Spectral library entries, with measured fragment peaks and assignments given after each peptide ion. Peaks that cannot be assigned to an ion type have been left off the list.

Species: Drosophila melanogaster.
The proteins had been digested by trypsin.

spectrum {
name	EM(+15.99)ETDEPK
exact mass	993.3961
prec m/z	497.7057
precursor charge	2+
|| Ion m/z || intensity || annotation ||
|| 129.10 || 0.12 || y1-H2O+ ||
|| 130.09 || 0.04 || y1-NH3+ ||
|| 147.11 || 0.12 || y1+ ||
|| 213.09 || 0.14 || b2-CH4SO+ ||
|| 217.08 || 0.02 || internal TD ||
|| 226.16 || 0.16 || y2-H2O+ ||
|| 227.14 || 0.02 || y2-NH3+ ||
|| 244.17 || 1.00 || y2+ ||
|| 245.08 || 0.05 || internal DE ||
|| 259.08 || 0.51 || b2-H2O+ ||
|| 277.09 || 0.08 || b2+ ||
|| 328.12 || 0.04 || internal ETD-H2O ||
|| 342.13 || 0.02 || b3-CH4SO+ ||
|| 346.13 || 0.03 || internal ETD ||
|| 355.20 || 0.27 || y3-H2O+ ||
|| 373.21 || 0.08 || y3+ ||
|| 388.12 || 0.09 || b3-H2O+ ||
|| 401.19 || 0.07 || y7-CH4SO++ ||
|| 424.18 || 0.02 || y7-H2O++ ||
|| 424.68 || 0.01 || y7-NH3++ ||
|| 433.19 || 0.03 || y7++ ||
|| 465.71 || 0.02 || precursor-CH4SO++ ||
|| 470.23 || 0.02 || y4-H2O+ ||
|| 475.17 || 0.03 || internal ETDE ||
|| 488.24 || 0.18 || y4+ ||
|| 489.17 || 0.03 || b4-H2O+ ||
|| 558.21 || 0.02 || b5-CH4SO+ ||
|| 571.28 || 0.03 || y5-H2O+ ||
|| 589.29 || 0.35 || y5+ ||
|| 604.20 || 0.01 || b5-H2O+ ||
|| 687.26 || 0.01 || b6-CH4SO+ ||
|| 700.32 || 0.26 || y6-H2O+ ||
|| 718.33 || 0.67 || y6+ ||
|| 801.37 || 0.02 || y7-CH4SO+ ||
|| 865.38 || 0.02 || y7+ ||
}
Chance of being right: 0.99

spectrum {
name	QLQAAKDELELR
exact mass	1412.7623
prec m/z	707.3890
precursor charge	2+
|| Ion m/z || intensity || annotation ||
|| 175.12 || 0.77 || y1+ ||
|| 214.16 || 0.57 || a2+ ||
|| 242.15 || 0.38 || b2+ ||
|| 288.20 || 0.77 || y2+ ||
|| 352.20 || 0.33 || b3-H2O+ ||
|| 353.18 || 0.60 || b3-NH3+ ||
|| 424.22 || 0.20 || b4-NH3+ ||
|| 643.35 || 0.32 || y11++ ||
|| 659.38 || 0.49 || y5+ ||
|| 698.38 || 0.46 || precursor-H2O++ ||
|| 698.88 || 1.00 || precursor-NH3++ ||
|| 774.41 || 0.60 || y6+ ||
|| 902.50 || 0.65 || y7+ ||
|| 973.53 || 0.79 || y8+ ||
|| 1044.57 || 0.89 || y9+ ||
|| 1155.61 || 0.25 || y10-NH3+ ||
|| 1172.61 || 0.44 || y10+ ||
}
Chance of being right: 0.99

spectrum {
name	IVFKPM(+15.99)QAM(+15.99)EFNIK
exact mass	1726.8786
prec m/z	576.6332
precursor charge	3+
|| Ion m/z || intensity || annotation ||
|| 120.08 || 0.58 || imm(F) ||
|| 129.10 || 0.88 || y1-H2O+ ||
|| 130.09 || 0.09 || y1-NH3+ ||
|| 147.11 || 0.19 || y1+ ||
|| 185.17 || 1.00 || a2+ ||
|| 213.16 || 0.26 || b2+ ||
|| 260.20 || 0.09 || y2+ ||
|| 373.15 || 0.08 || internal PM(+15.99)Q ||
|| 374.24 || 0.06 || y3+ ||
|| 444.19 || 0.06 || internal PM(+15.99)QA ||
|| 521.31 || 0.07 || y4+ ||
|| 588.79 || 0.48 || y10-CH4SO++ ||
|| 612.28 || 0.10 || y10-NH3++ ||
|| 620.79 || 0.68 || y10++ ||
|| 650.35 || 0.07 || y5+ ||
|| 652.84 || 0.13 || y11-CH4SO++ ||
|| 684.84 || 0.13 || y11++ ||
|| 720.27 || 0.05 || internal PM(+15.99)QAM(+15.99)E ||
|| 726.37 || 0.16 || y12-CH4SO++ ||
|| 733.40 || 0.10 || y6-CH4SO+ ||
|| 758.37 || 0.21 || y12++ ||
|| 775.91 || 0.08 || y13-CH4SO++ ||
|| 776.41 || 0.10 || y13-CH4SO++ isotope ||
|| 797.39 || 0.10 || y6+ ||
|| 804.42 || 0.07 || y7-CH4SO+ ||
|| 807.91 || 0.11 || y13++ ||
|| 868.43 || 0.08 || y7+ ||
|| 932.48 || 0.08 || y8-CH4SO+ ||
|| 996.48 || 0.09 || y8+ ||
|| 1143.53 || 0.04 || y9+ ||
|| 1176.57 || 0.40 || y10-CH4SO+ ||
|| 1222.56 || 0.12 || y10-H2O+ ||
|| 1240.57 || 0.26 || y10+ ||
}
Chance of being right: 0.99

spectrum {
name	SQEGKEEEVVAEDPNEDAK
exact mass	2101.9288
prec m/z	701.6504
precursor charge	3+
|| Ion m/z || intensity || annotation ||
|| 129.10 || 0.24 || y1-H2O+ ||
|| 147.11 || 0.17 || y1+ ||
|| 199.07 || 0.07 || b2-NH3+ ||
|| 216.10 || 0.18 || b2+ ||
|| 218.15 || 0.09 || y2+ ||
|| 316.11 || 0.10 || internal AED ||
|| 333.18 || 0.09 || y3+ ||
|| 337.16 || 0.07 || y6++ ||
|| 341.15 || 0.06 || internal PNE ||
|| 359.12 || 0.07 || internal NED ||
|| 430.16 || 0.08 || internal NEDA ||
|| 456.17 || 0.24 || internal EDPN ||
|| 462.22 || 0.11 || y4+ ||
|| 499.73 || 0.05 || b9-H2O++ ||
|| 500.22 || 0.06 || b9-NH3++ ||
|| 508.74 || 0.13 || b9++ ||
|| 576.27 || 0.12 || y5+ ||
|| 659.30 || 0.09 || b6+ ||
|| 673.32 || 1.00 || y6+ ||
|| 788.35 || 0.42 || b7+ ||
|| 899.38 || 0.09 || b8-H2O+ ||
|| 917.39 || 0.85 || b8+ ||
|| 988.43 || 0.59 || y9+ ||
|| 998.44 || 0.09 || b9-H2O+ ||
|| 1016.46 || 0.52 || b9+ ||
|| 1087.50 || 0.24 || y10+ ||
|| 1115.53 || 0.07 || b10+ ||
}
Chance of being right: 0.99

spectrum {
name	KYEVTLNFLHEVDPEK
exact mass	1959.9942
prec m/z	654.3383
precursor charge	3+
|| Ion m/z || intensity || annotation ||
|| 110.07 || 0.23 || imm(H) ||
|| 120.08 || 0.17 || imm(F) ||
|| 129.10 || 0.66 || y1-H2O+ ||
|| 130.09 || 0.18 || y1-NH3+ ||
|| 136.08 || 0.18 || imm(Y) ||
|| 147.12 || 0.32 || y1+ ||
|| 211.11 || 0.17 || b3++ ||
|| 258.15 || 0.08 || y2-H2O+ ||
|| 275.14 || 0.07 || b2-NH3+ ||
|| 276.16 || 0.10 || y2+ ||
|| 292.17 || 0.06 || b2+ ||
|| 312.16 || 0.09 || internal VDP ||
|| 330.17 || 0.05 || internal EVT ||
|| 373.21 || 1.00 || y3+ ||
|| 375.21 || 0.07 || internal LNF ||
|| 392.19 || 0.08 || internal YEV ||
|| 403.20 || 0.05 || b3-H2O+ ||
|| 421.22 || 0.05 || b3+ ||
|| 427.22 || 0.09 || y7++ ||
|| 481.21 || 0.32 || internal HEVD ||
|| 488.25 || 0.07 || y4+ ||
|| 587.32 || 0.09 || y5+ ||
|| 716.36 || 0.12 || y6+ ||
|| 734.43 || 0.06 || b6+ ||
|| 786.41 || 0.06 || b13-NH3++ ||
|| 794.92 || 0.10 || b13++ ||
|| 795.42 || 0.16 || b13++ isotope ||
|| 848.46 || 0.07 || b7+ ||
|| 849.47 || 0.07 || b7+ isotope ||
|| 853.42 || 0.27 || y7+ ||
|| 966.50 || 0.11 || y8+ ||
|| 1227.61 || 0.09 || y10+ ||
|| 1441.76 || 0.06 || y12+ ||
}
Chance of being right: 0.99

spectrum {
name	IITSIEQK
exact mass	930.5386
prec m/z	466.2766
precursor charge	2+
|| Ion m/z || intensity || annotation ||
|| 129.10 || 0.22 || y1-H2O+ ||
|| 130.09 || 0.05 || y1-NH3+ ||
|| 147.11 || 0.11 || y1+ ||
|| 173.13 || 0.03 || internal SI-CO ||
|| 187.14 || 0.06 || internal IT-CO ||
|| 189.09 || 0.06 || internal TS ||
|| 199.18 || 1.00 || a2+ ||
|| 201.12 || 0.08 || internal SI ||
|| 215.14 || 0.05 || internal IT ||
|| 227.18 || 0.21 || b2+ ||
|| 257.16 || 0.11 || y2-H2O+ ||
|| 258.11 || 0.07 || internal EQ ||
|| 258.15 || 0.25 || y2-NH3+ ||
|| 275.17 || 0.21 || y2+ ||
|| 284.16 || 0.11 || internal ITS-H2O ||
|| 302.17 || 0.04 || internal ITS ||
|| 386.21 || 0.19 || y3-H2O+ ||
|| 404.22 || 0.15 || y3+ ||
|| 431.22 || 0.10 || internal TSIE ||
|| 517.30 || 0.11 || y4+ ||
|| 604.33 || 0.16 || y5+ ||
|| 705.38 || 0.66 || y6+ ||
|| 818.46 || 0.12 || y7+ ||
}
Chance of being right: 0.99